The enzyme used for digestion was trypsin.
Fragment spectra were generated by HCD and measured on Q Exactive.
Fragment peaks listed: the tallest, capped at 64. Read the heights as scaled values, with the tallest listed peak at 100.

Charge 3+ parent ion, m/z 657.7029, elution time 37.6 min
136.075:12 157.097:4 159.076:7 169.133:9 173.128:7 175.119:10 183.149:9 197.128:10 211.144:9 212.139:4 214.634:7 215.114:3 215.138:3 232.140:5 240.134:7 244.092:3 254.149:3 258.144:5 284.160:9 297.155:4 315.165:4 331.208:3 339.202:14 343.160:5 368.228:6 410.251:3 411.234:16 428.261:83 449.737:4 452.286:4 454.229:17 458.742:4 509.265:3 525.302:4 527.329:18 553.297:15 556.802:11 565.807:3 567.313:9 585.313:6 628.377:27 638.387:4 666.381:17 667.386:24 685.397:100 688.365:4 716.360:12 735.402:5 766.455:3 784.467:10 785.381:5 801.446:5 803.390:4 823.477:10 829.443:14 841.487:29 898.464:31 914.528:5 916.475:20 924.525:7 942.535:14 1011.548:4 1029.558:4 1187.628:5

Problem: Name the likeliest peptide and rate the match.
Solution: IPIQDVYSITGVGTVPVGR
Chance of being right: 98%
Next best: -

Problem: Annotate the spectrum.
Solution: 175.12 y1 +R | 232.14 y2 +G | 331.21 y3 +V | 428.26 y4 +P | 214.63 y4^2 | 527.33 y5 +V | 628.38 y6 +T | 685.40 y7 +G | 784.47 y8 +V | 841.49 y9 +G | 942.54 y10 +T | 211.14 b2 +IP | 452.29 b4 +IQ | 567.31 b5 +D | 666.38 b6 +V | 829.44 b7 +Y | 916.48 b8 +S | 1029.56 b9 +I | 1187.63 b11 +TG | 215.11 y2-NH3 | 410.25 y4-H2O | 411.23 y4-NH3 | 667.39 y7-H2O | 766.46 y8-H2O | 823.48 y9-H2O | 924.53 y10-H2O | 898.46 b8-H2O | 1011.55 b9-H2O | 183.15 a2 | 638.39 a6 | 801.45 a7 | 157.10 internal GV | 159.08 internal TG | 169.13 internal VP-CO | 197.13 internal VP | 215.14 internal IT | 240.13 internal TGV-H2O | 244.09 internal QD | 254.15 internal PVG | 258.14 internal TGV | 315.17 internal TGVG | 339.20 internal PIQ | 343.16 internal QDV | 454.23 internal PIQD | 553.30 internal PIQDV | 716.36 internal PIQDVY | 136.08 imm. Y

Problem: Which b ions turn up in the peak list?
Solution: b2, b4, b5, b6, b7, b8, b9 and b11.

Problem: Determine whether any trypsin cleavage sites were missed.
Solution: Missed cleavages: none.

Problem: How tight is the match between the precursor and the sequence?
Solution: Expected m/z 657.7018; deviation +1.6 ppm.

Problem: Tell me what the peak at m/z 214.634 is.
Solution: The annotation at m/z 214.634 is y4^2, which stands for the last 4 residues (PVGR), charge 2+.